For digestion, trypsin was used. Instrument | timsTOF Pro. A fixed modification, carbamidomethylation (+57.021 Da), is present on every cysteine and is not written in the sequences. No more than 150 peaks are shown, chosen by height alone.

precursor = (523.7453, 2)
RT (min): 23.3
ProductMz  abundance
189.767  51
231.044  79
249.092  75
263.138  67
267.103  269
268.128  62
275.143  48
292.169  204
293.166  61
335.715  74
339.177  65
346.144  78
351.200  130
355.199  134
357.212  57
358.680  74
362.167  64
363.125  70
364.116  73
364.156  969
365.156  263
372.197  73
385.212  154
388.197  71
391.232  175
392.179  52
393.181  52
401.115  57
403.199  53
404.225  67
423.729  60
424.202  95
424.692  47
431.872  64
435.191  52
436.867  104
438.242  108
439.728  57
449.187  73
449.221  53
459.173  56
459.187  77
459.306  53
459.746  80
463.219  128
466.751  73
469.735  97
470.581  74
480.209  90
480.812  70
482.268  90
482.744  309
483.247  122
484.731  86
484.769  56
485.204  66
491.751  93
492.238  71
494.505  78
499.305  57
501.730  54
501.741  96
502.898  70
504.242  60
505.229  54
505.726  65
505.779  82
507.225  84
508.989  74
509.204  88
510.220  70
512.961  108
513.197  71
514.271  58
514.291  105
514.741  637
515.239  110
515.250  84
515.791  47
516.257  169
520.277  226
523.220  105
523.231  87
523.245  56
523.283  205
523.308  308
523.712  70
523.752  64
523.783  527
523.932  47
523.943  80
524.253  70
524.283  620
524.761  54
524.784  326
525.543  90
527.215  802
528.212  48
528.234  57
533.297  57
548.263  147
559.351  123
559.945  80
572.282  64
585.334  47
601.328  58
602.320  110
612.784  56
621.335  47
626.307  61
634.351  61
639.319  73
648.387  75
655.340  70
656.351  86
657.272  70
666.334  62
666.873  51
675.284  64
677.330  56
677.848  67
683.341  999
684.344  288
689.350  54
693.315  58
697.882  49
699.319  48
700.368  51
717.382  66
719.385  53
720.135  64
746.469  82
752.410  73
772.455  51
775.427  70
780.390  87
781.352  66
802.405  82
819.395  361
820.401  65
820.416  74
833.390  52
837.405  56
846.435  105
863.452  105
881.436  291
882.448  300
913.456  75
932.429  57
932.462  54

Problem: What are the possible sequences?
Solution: YKVEYPTM(ox) 0.99

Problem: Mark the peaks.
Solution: 683.341: b5, 364.156: y3, 527.215: y4, 514.741: prec-H2O^2+, 881.436: b7, 684.344: b5 M+1, 267.103: y2, 365.156: y3 M+1, 520.277: b4, 292.169: b2, 391.232: b3, 463.219: y4-CH4SO, 515.239: prec-H2O^2+ M+1, 491.751: prec-CH4SO^2+, 509.204: y4-H2O, 780.390: b6, 346.144: y3-H2O, 249.092: y2-H2O, 357.212: internal-KVE, 392.179: internal-VEY, 275.143: b2-NH3

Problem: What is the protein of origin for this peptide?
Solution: Glutathione S-transferase 3, mitochondrial (MGST3, Q3T100), residues 36 to 43; the same sequence is also encoded elsewhere (other genes: 1).

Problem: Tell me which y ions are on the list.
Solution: y2, y3 and y4.

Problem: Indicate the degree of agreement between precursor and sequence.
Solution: Error -2.9 ppm vs. calculated m/z 523.7468.